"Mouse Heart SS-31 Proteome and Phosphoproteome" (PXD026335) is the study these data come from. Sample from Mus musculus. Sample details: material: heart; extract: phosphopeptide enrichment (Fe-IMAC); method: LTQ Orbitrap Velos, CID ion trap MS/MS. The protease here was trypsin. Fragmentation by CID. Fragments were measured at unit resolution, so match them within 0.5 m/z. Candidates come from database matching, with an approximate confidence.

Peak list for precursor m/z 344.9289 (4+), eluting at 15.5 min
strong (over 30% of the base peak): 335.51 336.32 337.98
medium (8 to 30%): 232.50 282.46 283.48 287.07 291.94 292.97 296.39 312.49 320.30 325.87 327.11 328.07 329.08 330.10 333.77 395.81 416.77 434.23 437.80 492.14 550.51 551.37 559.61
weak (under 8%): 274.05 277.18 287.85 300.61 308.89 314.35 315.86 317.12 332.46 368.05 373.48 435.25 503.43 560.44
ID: (+27.99)-HKTDLNHENLK
How sure: good
Close rivals: none
PTMs: formylation on the N-terminus; Theoretical neutral mass: 1375.6844 Da; Backbone bonds with an ion: 3 of 10; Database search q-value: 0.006; Species: Mus musculus; Neutral mass: 1375.686 Da
Explained peaks: 277.18: b2-NH3; 335.51: b8^3+; 434.23: y7^2+; 437.80: b7^2+; 492.14: b4-H2O or y8^2+; 503.43: y4